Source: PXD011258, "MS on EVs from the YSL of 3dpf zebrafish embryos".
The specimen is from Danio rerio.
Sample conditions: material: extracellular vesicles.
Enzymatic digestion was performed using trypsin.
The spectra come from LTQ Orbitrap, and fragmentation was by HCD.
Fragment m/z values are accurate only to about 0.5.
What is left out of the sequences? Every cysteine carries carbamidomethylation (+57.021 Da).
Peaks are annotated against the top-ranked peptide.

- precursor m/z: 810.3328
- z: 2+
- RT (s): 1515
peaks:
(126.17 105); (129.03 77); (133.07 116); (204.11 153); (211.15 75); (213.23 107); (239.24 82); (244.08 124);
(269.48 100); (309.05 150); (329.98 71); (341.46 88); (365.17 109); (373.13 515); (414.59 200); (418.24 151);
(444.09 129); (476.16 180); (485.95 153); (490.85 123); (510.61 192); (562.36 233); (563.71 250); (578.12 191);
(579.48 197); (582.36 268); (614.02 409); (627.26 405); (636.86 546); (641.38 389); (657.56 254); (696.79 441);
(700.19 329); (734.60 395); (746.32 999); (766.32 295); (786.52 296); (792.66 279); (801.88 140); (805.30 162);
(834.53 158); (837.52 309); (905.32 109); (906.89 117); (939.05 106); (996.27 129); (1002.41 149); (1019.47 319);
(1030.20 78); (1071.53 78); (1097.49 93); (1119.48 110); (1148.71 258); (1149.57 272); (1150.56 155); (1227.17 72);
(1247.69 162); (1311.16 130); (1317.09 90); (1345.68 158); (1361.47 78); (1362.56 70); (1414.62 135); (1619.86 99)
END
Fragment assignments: 834.53 y7, 905.32 y8 +A, 1019.47 y9 +N, 510.61 y9++, 1148.71 y10 +E, 1247.69 y11 +V, 373.13 b3 +CPD, 786.52 b7, 1345.68 y12-NH3, 133.07 a1
Candidate: CPDVENAENADTER
Certainty: high
Alternative assignments: none
Theoretical neutral mass: 1618.6529 Da
Precursor mass error: -1.2 ppm
Cleavages seen: 5 of 13
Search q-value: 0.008